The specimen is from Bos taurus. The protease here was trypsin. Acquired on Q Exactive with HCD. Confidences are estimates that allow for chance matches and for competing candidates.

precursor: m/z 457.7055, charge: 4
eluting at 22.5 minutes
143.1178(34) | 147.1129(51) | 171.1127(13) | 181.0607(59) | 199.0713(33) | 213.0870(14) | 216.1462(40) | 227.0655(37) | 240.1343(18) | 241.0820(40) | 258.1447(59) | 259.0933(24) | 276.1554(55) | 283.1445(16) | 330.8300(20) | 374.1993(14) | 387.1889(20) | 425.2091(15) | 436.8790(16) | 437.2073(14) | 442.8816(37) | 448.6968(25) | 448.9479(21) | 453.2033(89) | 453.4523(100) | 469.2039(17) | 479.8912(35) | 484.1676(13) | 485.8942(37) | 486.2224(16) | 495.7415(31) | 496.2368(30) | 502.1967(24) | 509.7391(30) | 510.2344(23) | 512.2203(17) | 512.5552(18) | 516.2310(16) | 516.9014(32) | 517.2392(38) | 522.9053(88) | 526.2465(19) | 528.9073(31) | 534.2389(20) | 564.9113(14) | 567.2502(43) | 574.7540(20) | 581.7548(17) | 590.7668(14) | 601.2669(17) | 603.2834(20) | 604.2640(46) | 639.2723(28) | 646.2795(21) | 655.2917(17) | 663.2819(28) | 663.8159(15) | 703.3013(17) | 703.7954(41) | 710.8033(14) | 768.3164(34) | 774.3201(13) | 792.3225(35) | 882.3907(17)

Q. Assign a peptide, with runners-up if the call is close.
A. QDEEQRLHEEEEEK (prob. 0.99)

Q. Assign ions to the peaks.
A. 147.1129: y1+ +K, 276.1554: y2+ +E, 534.2389: y4+ +EE, 663.2819: y5+ +E, 792.3225: y6+ +E, 663.8159: y10++, 442.8816: y10+++, 485.8942: y11+++ +E, 528.9073: y12+++ +E, 567.2502: y13+++ +D, 258.1447: y2-H2O+, 387.1889: y3-H2O+, 516.2310: y4-H2O+, 774.3201: y6-H2O+, 227.0655: b2-NH3+, 484.1676: b4-H2O+, 882.3907: b7-NH3+, 509.7391: b8-H2O++, 510.2344: b8-NH3++, 574.7540: b9-NH3++, 639.2723: b10-NH3++, 703.3013: b11-H2O++, 703.7954: b11-NH3++, 453.2033: precursor-H2O++++, 453.4523: precursor-NH3++++, 241.0820: EE-H2O internal, 259.0933: EE internal